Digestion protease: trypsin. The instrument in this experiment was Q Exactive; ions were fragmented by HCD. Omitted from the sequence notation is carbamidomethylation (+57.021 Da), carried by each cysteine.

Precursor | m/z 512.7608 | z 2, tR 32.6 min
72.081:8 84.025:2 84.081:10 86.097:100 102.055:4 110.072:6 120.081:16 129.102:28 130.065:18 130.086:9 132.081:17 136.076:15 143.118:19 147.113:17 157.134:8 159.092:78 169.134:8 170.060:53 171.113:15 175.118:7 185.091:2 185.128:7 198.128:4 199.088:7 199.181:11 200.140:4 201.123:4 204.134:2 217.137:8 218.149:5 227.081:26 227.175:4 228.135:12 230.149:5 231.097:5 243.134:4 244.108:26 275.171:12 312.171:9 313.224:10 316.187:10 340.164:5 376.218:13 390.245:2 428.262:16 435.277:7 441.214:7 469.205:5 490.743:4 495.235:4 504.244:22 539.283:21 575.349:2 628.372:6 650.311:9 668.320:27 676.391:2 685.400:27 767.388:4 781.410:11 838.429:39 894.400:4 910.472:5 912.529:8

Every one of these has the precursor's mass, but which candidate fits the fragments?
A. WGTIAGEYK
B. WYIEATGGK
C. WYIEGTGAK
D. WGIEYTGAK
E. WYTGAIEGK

D = WGIEYTGAK.

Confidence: almost certain
Peak labels:
mz,ion
84.081,K-NH3 immonium
86.097,L/I immonium
102.055,E immonium
129.102,y1-H2O
130.086,y1-NH3
136.076,Y immonium
143.118,int(GI-CO)
147.113,y1
159.092,W immonium
171.113,int(GI)
200.140,y2-H2O
201.123,y2-NH3
218.149,y2
243.134,int(IE)
244.108,b2
275.171,y3
376.218,y4
504.244,precursor-NH3++
539.283,y5
650.311,y6-H2O
668.320,y6
781.410,y7
838.429,y8